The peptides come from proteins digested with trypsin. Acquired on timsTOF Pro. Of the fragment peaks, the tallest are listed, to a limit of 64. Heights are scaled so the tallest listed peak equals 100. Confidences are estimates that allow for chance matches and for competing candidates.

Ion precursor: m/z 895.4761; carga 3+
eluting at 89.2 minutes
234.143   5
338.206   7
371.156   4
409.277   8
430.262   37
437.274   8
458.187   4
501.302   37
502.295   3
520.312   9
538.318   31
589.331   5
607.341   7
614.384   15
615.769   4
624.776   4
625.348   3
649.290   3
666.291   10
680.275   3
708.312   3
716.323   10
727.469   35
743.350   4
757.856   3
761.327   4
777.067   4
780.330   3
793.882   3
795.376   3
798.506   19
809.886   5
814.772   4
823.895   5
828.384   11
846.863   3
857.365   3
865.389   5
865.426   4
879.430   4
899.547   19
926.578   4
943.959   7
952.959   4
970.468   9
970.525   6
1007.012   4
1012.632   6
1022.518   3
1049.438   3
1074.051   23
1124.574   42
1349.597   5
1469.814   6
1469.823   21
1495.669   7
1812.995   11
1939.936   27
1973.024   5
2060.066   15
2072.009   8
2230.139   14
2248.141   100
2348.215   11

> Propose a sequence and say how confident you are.
(-17.03)-QLLVTSSC(+57.02)SQKPSDASLTALLAPVSK
Assignment confidence: 99%

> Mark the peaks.
234.143 → y2
338.206 → b3
371.156 → int PSDA
409.277 → a4
430.262 → y4
437.274 → b4
458.187 → int PSDAS
501.302 → y5
520.312 → b5-H2O
538.318 → b5
607.341 → b6-H2O
614.384 → y6
625.348 → b6
727.469 → y7
757.856 → b14++
798.506 → y8
828.384 → b16-NH3++
899.547 → y9
943.959 → b18++
970.468 → b19-H2O++
1012.632 → y10
1074.051 → y21++
1124.574 → y22++
1469.823 → y15
1812.995 → y18
1939.936 → b19-H2O
1973.024 → y19
2060.066 → y20
2230.139 → y22-H2O
2248.141 → y22